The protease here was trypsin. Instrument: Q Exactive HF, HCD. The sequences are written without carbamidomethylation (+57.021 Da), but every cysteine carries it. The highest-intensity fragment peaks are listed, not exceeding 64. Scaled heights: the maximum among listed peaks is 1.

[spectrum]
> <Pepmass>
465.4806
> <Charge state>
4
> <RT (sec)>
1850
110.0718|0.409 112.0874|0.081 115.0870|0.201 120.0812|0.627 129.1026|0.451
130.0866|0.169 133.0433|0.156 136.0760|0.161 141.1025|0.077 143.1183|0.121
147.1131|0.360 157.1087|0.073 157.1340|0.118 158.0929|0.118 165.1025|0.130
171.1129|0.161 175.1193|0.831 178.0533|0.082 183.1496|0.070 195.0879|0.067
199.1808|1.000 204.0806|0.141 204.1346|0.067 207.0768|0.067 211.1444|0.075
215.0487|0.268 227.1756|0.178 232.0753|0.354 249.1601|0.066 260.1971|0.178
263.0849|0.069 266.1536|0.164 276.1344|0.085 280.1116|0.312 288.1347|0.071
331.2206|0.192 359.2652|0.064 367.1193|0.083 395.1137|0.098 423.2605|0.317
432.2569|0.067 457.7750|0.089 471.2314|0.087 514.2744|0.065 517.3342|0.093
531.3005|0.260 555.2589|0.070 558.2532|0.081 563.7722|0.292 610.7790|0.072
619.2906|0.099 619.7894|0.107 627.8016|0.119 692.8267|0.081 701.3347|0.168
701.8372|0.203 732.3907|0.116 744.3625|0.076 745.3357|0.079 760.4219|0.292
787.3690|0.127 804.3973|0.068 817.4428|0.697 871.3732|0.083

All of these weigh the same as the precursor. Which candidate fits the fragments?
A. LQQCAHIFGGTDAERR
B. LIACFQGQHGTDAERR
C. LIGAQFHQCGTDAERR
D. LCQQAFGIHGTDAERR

It's B: LIACFQGQHGTDAERR. Match counts for b and y ions: 5 for A, 10 for B, 6 for C and 6 for D.

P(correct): 99%
Labelled peaks:
199.1808,a2
175.1193,y1
120.0812,F immonium
110.0718,H immonium
232.0753,int(AC)
563.7722,y10++
531.3005,y4
701.8372,y12++ 13C
331.2206,y2
227.1756,b2
701.3347,y12++
266.1536,y4++
133.0433,C(cam) immonium
204.0806,int(AC-CO)
787.3690,y7-NH3
627.8016,y11++
158.0929,y1-NH3
619.7894,y11-NH3++ 13C
619.2906,y11-NH3++
471.2314,y8++
276.1344,int(FQ)
112.0874,R-NH3 immonium
692.8267,y12-NH3++
157.1087,y1-H2O
555.2589,y10-NH3++
804.3973,y7
195.0879,int(HG)
514.2744,y4-NH3